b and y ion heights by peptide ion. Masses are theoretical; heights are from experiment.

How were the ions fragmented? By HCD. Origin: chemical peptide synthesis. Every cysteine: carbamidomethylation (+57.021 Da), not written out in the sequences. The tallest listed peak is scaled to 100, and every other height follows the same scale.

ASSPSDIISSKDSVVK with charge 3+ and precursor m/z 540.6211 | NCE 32
147.113	33	y1
159.076	30	b2
173.128	3	y3²⁺
246.181	16	y2
338.205	2	y6²⁺
345.250	2	y3
381.721	3	y7²⁺
425.237	11	y8²⁺
432.282	12	y4
481.779	11	y9²⁺
538.322	12	y10²⁺
547.309	15	y5
595.835	17	y11²⁺
639.351	43	y12²⁺
675.404	8	y6
687.877	100	y13²⁺
731.393	41	y14²⁺
762.436	15	y7
774.909	10	y15²⁺
849.468	53	y8
962.552	34	y9
1075.636	7	y10
1190.663	5	y11
1277.695	6	y12

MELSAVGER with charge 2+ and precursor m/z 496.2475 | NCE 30
175.119	14	y1
261.090	68	b2
304.162	3	y2
361.183	16	y3
366.206	3	y7²⁺
374.174	7	b3
460.251	21	y4
461.206	2	b4
531.289	28	y5
618.321	78	y6
731.405	100	y7
860.447	28	y8

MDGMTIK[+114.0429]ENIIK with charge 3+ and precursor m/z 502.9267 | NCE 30
147.113	75	y1
187.144	13	y3²⁺
244.166	4	y4²⁺
247.075	26	b2
260.197	36	y2
304.096	29	b3
373.281	9	y3
429.756	29	y6²⁺
435.137	4	b4
486.298	25	y7²⁺
487.324	21	y4
536.184	10	b5
536.822	35	y8²⁺
602.342	32	y9²⁺
616.366	73	y5
630.853	19	y10²⁺
688.366	53	y11²⁺
858.504	100	y6
971.588	32	y7
1072.636	36	y8

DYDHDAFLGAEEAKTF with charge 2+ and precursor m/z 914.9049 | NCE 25
267.134	18	y2
395.229	27	y3
466.266	18	y4
531.183	18	b4
553.233	5	b10²⁺
595.309	9	y5
617.754	9	b11²⁺
646.210	23	b5
682.276	14	b12²⁺
717.247	23	b6
718.346	23	y13²⁺
724.351	9	y6
775.860	14	y14²⁺
781.842	14	b14²⁺
832.365	100	b15²⁺
852.410	27	y8
857.391	18	y15²⁺
864.316	32	b7
965.494	14	y9
977.400	41	b8
1034.421	9	b9
1105.458	18	b10
1112.562	9	y10
1183.599	14	y11
1234.501	18	b11
1298.626	9	y12
1363.544	18	b12
1434.581	23	b13

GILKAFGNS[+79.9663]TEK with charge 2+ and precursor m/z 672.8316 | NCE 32
147.113	57	y1
171.113	58	b2
276.155	15	y2
284.197	33	b3
377.203	19	y3
412.292	12	b4
483.329	75	b5
531.237	30	y9²⁺
587.779	29	y10²⁺
630.397	27	b6
658.244	6	y5
715.266	37	y6
801.462	10	b8
862.334	46	y7
933.371	100	y8
1061.466	25	y9
1174.550	11	y10

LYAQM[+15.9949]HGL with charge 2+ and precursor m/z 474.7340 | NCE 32
132.102	3	y1
277.155	28	b2
326.182	52	y3
418.192	7	y7²⁺
473.218	24	y4
601.276	11	y5
672.313	100	y6
817.366	4	b7
835.377	32	y7

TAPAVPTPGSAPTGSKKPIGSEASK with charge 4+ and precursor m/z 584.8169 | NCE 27
147.113	3	y1
173.092	21	b2
270.145	2	b3
305.182	2	y3
341.182	6	b4
394.711	3	y8²⁺
440.250	18	b5
462.924	35	y14³⁺
486.603	4	y15³⁺
515.614	2	y16³⁺
537.303	19	b6
566.972	100	y18³⁺
578.278	3	y6
594.833	4	y12²⁺
600.655	4	y19³⁺
633.006	54	y20³⁺
638.351	2	b7
645.357	4	y13²⁺
666.029	18	y21³⁺
693.883	77	y14²⁺
722.058	38	y23³⁺
729.402	6	y15²⁺
772.918	7	y16²⁺
788.415	5	y8
801.428	16	y17²⁺
849.955	66	y18²⁺
900.479	4	y19²⁺
916.510	2	y9
949.005	32	y20²⁺
950.494	4	b11

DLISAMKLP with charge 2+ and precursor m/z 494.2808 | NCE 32
116.071	97	y1
229.118	100	b2
229.155	13	y2
342.202	19	b3
357.250	11	y3
380.225	7	y7²⁺
429.234	6	b4
500.271	8	b5
559.327	9	y5
631.312	9	b6
646.359	30	y6
759.443	11	y7
872.491	18	b8

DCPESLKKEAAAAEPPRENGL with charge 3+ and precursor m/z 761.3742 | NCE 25
132.102	6	y1
276.065	36	b2
391.711	31	y7²⁺
502.160	3	b4
579.777	3	b10²⁺
615.295	8	b11²⁺
650.814	6	b12²⁺
685.363	6	y6
686.332	11	b13²⁺
750.854	33	b14²⁺
782.416	100	y7
890.981	6	y17²⁺
911.458	17	y8
982.495	22	y9
1004.029	53	y19²⁺
1053.532	14	y10
1076.010	3	b20²⁺

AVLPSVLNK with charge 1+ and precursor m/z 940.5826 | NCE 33
147.113	5	y1
171.113	22	b2
261.156	28	y2
284.197	21	b3
374.240	32	y3
381.250	4	b4
468.282	14	b5
473.308	15	y4
560.340	6	y5
567.350	14	b6
657.393	100	y6
680.434	5	b7
770.477	21	y7